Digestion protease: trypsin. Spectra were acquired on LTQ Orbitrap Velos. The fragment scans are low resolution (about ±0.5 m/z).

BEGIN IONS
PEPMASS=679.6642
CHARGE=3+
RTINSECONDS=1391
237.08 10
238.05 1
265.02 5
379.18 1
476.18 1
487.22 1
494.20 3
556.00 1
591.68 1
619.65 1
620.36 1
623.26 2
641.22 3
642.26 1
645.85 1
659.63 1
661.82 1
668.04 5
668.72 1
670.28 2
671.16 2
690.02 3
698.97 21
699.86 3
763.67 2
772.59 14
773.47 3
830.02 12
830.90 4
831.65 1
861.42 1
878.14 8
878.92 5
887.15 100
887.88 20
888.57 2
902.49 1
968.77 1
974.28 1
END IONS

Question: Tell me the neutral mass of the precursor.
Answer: From (m/z − 1.00728) × 3 we get 2035.971 Da.

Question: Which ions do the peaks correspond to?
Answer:
y13(2+)	698.97
y14(2+)	772.59
y15(2+)	830.02
y16(2+)	887.15
b2	265.02
b4	494.20
b5	641.22
y13-18(2+)	690.02
y16-18(2+)	878.14
a2	237.08
b5+i	642.26

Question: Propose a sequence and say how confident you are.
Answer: TYNDFGTQAHTGQLQSIR
Reliability: 0.99

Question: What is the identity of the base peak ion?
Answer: m/z 887.15 = y16(2+); the last 16 residues (NDFGTQAHTGQLQSIR), charge 2+.